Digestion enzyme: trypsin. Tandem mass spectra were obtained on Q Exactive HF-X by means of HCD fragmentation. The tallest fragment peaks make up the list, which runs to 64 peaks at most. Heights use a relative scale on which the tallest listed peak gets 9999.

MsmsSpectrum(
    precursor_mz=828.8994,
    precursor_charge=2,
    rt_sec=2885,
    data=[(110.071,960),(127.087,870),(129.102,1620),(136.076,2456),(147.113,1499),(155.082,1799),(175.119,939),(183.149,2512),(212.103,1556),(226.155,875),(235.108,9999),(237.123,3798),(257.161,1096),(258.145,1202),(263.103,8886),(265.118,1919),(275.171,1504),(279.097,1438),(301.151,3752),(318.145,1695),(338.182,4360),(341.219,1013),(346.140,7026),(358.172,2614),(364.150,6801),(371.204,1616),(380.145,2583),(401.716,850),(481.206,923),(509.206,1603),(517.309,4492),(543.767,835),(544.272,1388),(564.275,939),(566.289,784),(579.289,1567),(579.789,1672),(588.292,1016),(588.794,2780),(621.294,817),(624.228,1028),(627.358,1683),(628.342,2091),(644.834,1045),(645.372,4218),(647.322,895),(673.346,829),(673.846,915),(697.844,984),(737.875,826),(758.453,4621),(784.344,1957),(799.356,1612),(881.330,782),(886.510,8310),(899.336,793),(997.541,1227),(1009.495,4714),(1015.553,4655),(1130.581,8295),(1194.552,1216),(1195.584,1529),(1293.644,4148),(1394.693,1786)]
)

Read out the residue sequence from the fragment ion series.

Since the precursor at m/z 828.8994 has charge 2+, its neutral mass is 1655.784 Da.

Stepping through the y ions from the C-terminus, beginning from water plus a proton (19.018):
y1 147.113: +128.095 = K
y2 275.171: +128.058 = Q
y ion 517.309: +242.138 = a gap (could be E + L/I, or K + N, in either order)
y ion 645.372: +128.063 = Q
y ion 758.453: +113.081 = L/I
y ion 886.510: +128.057 = a gap (could be Q, or A + G, in either order)
y ion 1015.553: +129.043 = E
y ion 1130.581: +115.028 = D
y ion 1293.644: +163.063 = Y
y ion 1394.693: +101.049 = T
From: last y ion; to: whole peptide (MH+); difference: 262.10 = a gap (could be D + F, or M + M, in either order)

Reading the b ions from the N-terminus, with a proton (1.007) as the start:
b2 263.103: +262.096 = a gap (could be D + F, or M + M, in either order)
b3 364.150: +101.047 = T
b ion 899.336: +535.186 = a gap of unknown composition

Partial sequence: <gap 262.096>TYDE<gap 128.057>LQ<gap 242.138>QK. L = Leu or Ile.

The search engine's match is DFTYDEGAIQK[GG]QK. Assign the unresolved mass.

Gap 262.096 -> DF (262.095)
Gap 128.057 -> GA (128.059)
Gap 242.138 -> K[GG] (242.138)
Calculated mass 1655.779 Da; observed 1655.784 Da.

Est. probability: 0.99
Explained peaks: y1 +K = 147.113, y2 +Q = 275.171, y3 +K[GG] = 517.309, y4 +Q = 645.372, y5 +I = 758.453, y7 +GA = 886.510, y8 +E = 1015.553, y9 +D = 1130.581, y10 +Y = 1293.644, y10²⁺ = 647.322, y11 +T = 1394.693, y11²⁺ = 697.844, b2 +DF = 263.103, b3 +T = 364.150, b8 = 899.336, y1-H2O = 129.102, y2-H2O = 257.161, y2-NH3 = 258.145, y4-H2O = 627.358, y4-NH3 = 628.342, y8-H2O = 997.541, b3-H2O = 346.140, b4-H2O = 509.206, b5-H2O = 624.228, b8-H2O = 881.330, a2 = 235.108, internal TY-CO = 237.123, internal TY = 265.118, internal YD = 279.097, internal QK[GG] = 371.204, internal TYD = 380.145, Y immonium = 136.076